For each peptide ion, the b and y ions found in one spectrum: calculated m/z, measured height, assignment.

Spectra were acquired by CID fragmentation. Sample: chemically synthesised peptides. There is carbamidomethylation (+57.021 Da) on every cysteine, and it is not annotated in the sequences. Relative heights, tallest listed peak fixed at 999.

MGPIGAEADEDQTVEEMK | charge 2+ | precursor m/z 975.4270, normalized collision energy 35
278.153 20 y2+
286.122 40 b3+
399.206 60 b4+
407.196 70 y3+
456.228 60 b5+
527.265 100 b6+
536.238 260 y4+
635.307 100 y5+
656.307 140 b7+
727.344 160 b8+
736.355 170 y6+
776.328 20 y14++
842.371 190 b9+
864.413 160 y7+
881.396 999 y16++
909.907 190 y17++
1086.441 140 b11+
1108.483 240 y9+
1214.499 70 b12+
1223.510 500 y10+
1294.547 519 y11+
1315.547 50 b13+
1414.615 140 b14+
1423.589 360 y12+
1494.626 220 y13+
1543.658 80 b15+
1551.648 529 y14+
1664.732 20 y15+
1672.701 70 b16+
1803.741 60 b17+

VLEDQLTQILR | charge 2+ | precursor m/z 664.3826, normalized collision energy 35
213.160 170 b2+
288.203 400 y2+
315.700 10 y5++
342.202 110 b3+
401.287 490 y3+
436.272 30 y7++
457.229 150 b4+
529.346 639 y4+
558.306 200 y9++
585.288 200 b5+
614.848 230 y10++
630.393 999 y5+
698.372 350 b6+
743.477 519 y6+
799.420 230 b7+
871.536 400 y7+
927.478 280 b8+
986.563 569 y8+
1040.562 400 b9+
1115.605 689 y9+
1153.646 509 b10+

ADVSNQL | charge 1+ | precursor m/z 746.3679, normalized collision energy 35
260.160 50 y2+
286.140 20 b3+
373.172 20 b4+
374.203 70 y3+
461.235 130 y4+
487.215 180 b5+
560.304 140 y5+
615.273 999 b6+

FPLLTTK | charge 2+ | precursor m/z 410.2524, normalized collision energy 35
147.113 20 y1+
245.128 140 b2+
248.160 10 y2+
288.192 20 y5++
336.718 999 y6++
349.208 60 y3+
358.213 40 b3+
462.292 100 y4+
471.297 20 b4+
572.344 10 b5+
575.376 480 y5+
672.429 320 y6+
673.392 110 b6+

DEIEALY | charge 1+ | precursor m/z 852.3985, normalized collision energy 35
358.161 20 b3+
487.203 20 b4+
495.245 20 y4+
558.241 200 b5+
608.329 20 y5+
671.325 999 b6+

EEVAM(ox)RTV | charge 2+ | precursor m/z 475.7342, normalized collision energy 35
219.134 227 y2+
259.092 136 b2+
261.639 45 y4++
297.157 136 y5++
346.692 545 y6++
358.161 272 b3+
366.671 91 b6++
375.235 999 y3+
411.213 590 y7++
417.195 999 b7++
429.198 91 b4+
522.270 545 y4+
576.233 91 b5+
593.308 863 y5+
692.376 272 y6+
732.334 91 b6+
833.382 182 b7+

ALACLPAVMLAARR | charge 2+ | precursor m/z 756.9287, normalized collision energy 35
256.166 95 b3+
331.220 24 y2+
402.257 48 y3+
416.196 238 b4+
444.266 48 y8++
473.294 71 y4+
492.792 595 y9++
529.280 380 b5+
549.334 262 y10++
586.378 119 y5+
626.333 214 b6+
629.350 333 y11++
664.868 571 y12++
669.873 71 b13++
697.370 71 b7+
717.419 285 y6+
721.410 190 y13++
796.439 48 b8+
816.487 95 y7+
887.524 143 y8+
927.479 71 b9+
984.577 999 y9+
1040.563 24 b10+
1097.661 119 y10+
1182.637 48 b12+
1257.692 71 y11+
1328.729 48 y12+
1338.738 428 b13+

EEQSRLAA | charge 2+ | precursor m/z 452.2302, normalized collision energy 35
161.092 125 y2+
259.092 54 b2+
274.176 89 y3+
323.188 71 y6++
372.188 107 b6++
387.151 71 b3+
387.709 36 y7++
407.706 999 b7++
430.277 232 y4+
517.309 178 y5+
630.284 36 b5+
645.368 125 y6+
743.368 89 b6+
814.405 54 b7+

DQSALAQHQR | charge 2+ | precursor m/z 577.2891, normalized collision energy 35
175.119 30 y1+
244.093 60 b2+
303.178 70 y2+
331.125 10 b3+
376.712 10 y6++
402.162 30 b4+
412.230 60 y7++
440.236 140 y3+
455.746 100 y8++
490.233 50 b9++
515.246 70 b5+
519.776 260 y9++
568.295 999 y4+
586.283 30 b6+
639.332 250 y5+
714.342 20 b7+
752.416 190 y6+
823.453 70 y7+
851.401 60 b8+
910.485 120 y8+
979.459 30 b9+